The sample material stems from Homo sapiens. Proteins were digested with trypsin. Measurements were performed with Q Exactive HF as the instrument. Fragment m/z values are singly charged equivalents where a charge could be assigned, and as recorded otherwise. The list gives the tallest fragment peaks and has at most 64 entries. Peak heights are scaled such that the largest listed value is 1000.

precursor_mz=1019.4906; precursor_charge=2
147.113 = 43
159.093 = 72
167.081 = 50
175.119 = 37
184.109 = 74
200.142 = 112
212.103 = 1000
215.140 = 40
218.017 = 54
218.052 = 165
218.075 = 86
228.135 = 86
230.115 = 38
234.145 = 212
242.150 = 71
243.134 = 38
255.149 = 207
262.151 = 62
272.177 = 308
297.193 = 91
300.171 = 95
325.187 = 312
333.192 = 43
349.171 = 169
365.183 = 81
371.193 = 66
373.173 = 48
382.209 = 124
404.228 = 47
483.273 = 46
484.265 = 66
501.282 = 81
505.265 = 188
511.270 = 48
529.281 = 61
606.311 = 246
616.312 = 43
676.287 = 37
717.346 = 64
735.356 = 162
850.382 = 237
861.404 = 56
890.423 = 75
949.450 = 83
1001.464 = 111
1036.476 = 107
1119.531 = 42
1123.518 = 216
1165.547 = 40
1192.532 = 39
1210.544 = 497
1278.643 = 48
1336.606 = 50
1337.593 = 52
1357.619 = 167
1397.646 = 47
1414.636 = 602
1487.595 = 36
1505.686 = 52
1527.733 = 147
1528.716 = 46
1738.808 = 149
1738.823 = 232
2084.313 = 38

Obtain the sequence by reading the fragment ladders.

The precursor sits at m/z 1019.4906 with charge 2+, so the neutral mass is 2036.967 Da.

y series, read from the C-terminus, beginning at water plus a proton (19.018):
y1 147.113: +128.095 = K
y2 234.145: +87.032 = S
y3 349.171: +115.026 = D
y(n) 505.265: +156.094 = possibly R, or G + V (order not shown)
y(n) 606.311: +101.046 = T
y(n) 735.356: +129.045 = E
y(n) 850.382: +115.026 = D
y(n) 949.450: +99.068 = V
y(n) 1036.476: +87.026 = S
y(n) 1123.518: +87.042 = S
y(n) 1210.544: +87.026 = S
y(n) 1357.619: +147.075 = F
y(n) 1414.636: +57.017 = G
y(n) 1527.733: +113.097 = L/I
Between the last y ion and the whole peptide (MH+): 510.24 = an unresolved gap

b series, read from the N-terminus, starting from a proton (1.007):
b2 300.171: +299.164 = possibly L/I + W (order not shown)
b4 511.270: +211.099 = possibly N + P (order not shown)

Together the steps give (299.164 Da)(211.099 Da)LGFSSSVDET(156.094 Da)DSK, with each open stretch written as its mass. L = Leu or Ile.

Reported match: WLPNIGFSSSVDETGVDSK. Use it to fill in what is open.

The gap of 299.164 is WL, calculated 299.163.
The gap of 211.099 is PN, calculated 211.096.
The gap of 156.094 is GV, calculated 156.090.
Total: 2036.969 Da calculated, 2036.967 Da from the precursor.

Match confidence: 99%
Marked peaks:
212.103	int(PN)
1414.636	y14
1210.544	y12
325.187	int(LPN)
272.177	a2
606.311	y6
850.382	y8
1123.518	y11
234.145	y2
505.265	y5
349.171	y3
1357.619	y13
735.356	y7
1738.808	y17
1527.733	y15
382.209	int(PNIG)
200.142	int(NI-CO)
1036.476	y10
300.171	b2
228.135	int(NI)
949.450	y9
184.109	int(PN-CO)
159.093	imm. W
717.346	y7-H2O
529.281	int(PNIGF)
861.404	y17-NH3 2+
373.173	int(TGVD)
511.270	b4
483.273	a4
147.113	y1
616.312	int(PNIGFS)
1192.532	y12-H2O